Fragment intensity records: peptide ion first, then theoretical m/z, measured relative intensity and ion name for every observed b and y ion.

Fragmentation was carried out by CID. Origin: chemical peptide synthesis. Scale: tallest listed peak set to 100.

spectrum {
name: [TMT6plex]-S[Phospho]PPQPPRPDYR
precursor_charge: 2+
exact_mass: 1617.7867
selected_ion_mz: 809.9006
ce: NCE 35
mz                   RelativeIntensity    label
338.182              100                  y2
1281.619             78                   b9
1222.633             62                   y10
397.169              31                   b1
719.333              25                   b4
900.469              20                   y7
611.820              16                   y10^2+
550.262              7                    y4
641.313              5                    b9^2+
583.800              4                    b8^2+
591.274              4                    b3
1125.580             4                    y9
1444.682             4                    b10
706.363              3                    y5
1028.527             3                    y8
1069.539             3                    b7
402.212              2                    y6^2+
450.738              2                    y7^2+
535.273              2                    b7^2+
563.294              2                    y9^2+
514.767              1                    y8^2+
1166.592             1                    b8
}

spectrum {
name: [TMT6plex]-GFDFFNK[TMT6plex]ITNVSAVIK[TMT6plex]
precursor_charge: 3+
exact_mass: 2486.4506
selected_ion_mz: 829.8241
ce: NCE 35
mz                   RelativeIntensity    label
970.093              100                  y13^2+
549.287              67                   b3
871.488              60                   b11^2+
746.497              53                   y5
714.408              51                   b8^2+
1000.056             50                   b14^2+
950.522              38                   b13^2+
915.004              35                   b12^2+
657.866              31                   b7^2+
1060.656             29                   y8
489.360              27                   y2
764.932              26                   b9^2+
376.276              25                   y1
1056.598             24                   b15^2+
659.465              20                   y4
588.428              18                   y3
959.609              17                   y7
766.003              15                   y10^2+
821.953              12                   b10^2+
845.566              12                   y6
896.558              9                    y12^2+
1173.740             8                    y9
696.355              6                    b4
957.467              6                    b6
1027.606             5                    y14^2+
434.260              4                    b2
843.424              4                    b5
287.192              3                    b1
1101.140             3                    y15^2+
1314.725             2                    b7
1427.809             2                    b8
587.374              1                    y9^2+
823.024              1                    y11^2+
1741.968             1                    b11
}

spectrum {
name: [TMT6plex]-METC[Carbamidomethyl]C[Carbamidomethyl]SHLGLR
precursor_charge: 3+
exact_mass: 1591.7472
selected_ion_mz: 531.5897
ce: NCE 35
mz                   RelativeIntensity    label
458.309              100                  y4
345.224              78                   y3
568.230              71                   b7^2+
624.772              68                   b8^2+
682.399              56                   y6
595.367              54                   y5
501.734              49                   y8^2+
490.253              41                   b2
653.283              37                   b9^2+
591.301              29                   b3
298.187              27                   y5^2+
709.825              27                   b10^2+
751.332              27                   b4
175.119              20                   y1
421.719              20                   y7^2+
842.430              20                   y7
998.394              20                   b6
341.703              17                   y6^2+
552.258              17                   y9^2+
911.362              15                   b5
616.779              10                   y10^2+
361.211              7                    b1
288.203              5                    y2
}

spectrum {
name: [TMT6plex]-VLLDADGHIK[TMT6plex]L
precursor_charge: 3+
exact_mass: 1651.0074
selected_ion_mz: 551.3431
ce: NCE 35
mz                   RelativeIntensity    label
489.360              100                  y2
525.793              62                   b8^2+
602.444              55                   y3
670.434              54                   b4
856.498              43                   b6
491.798              42                   y7^2+
398.766              35                   y5^2+
913.519              35                   b7
582.335              29                   b9^2+
370.255              14                   y4^2+
456.279              8                    y6^2+
301.726              6                    y3^2+
442.323              6                    b2
739.503              6                    y4
741.471              5                    b5
329.239              3                    b1
555.407              3                    b3
662.395              3                    y10^2+
760.964              3                    b10^2+
245.184              2                    y2^2+
796.524              2                    y5
}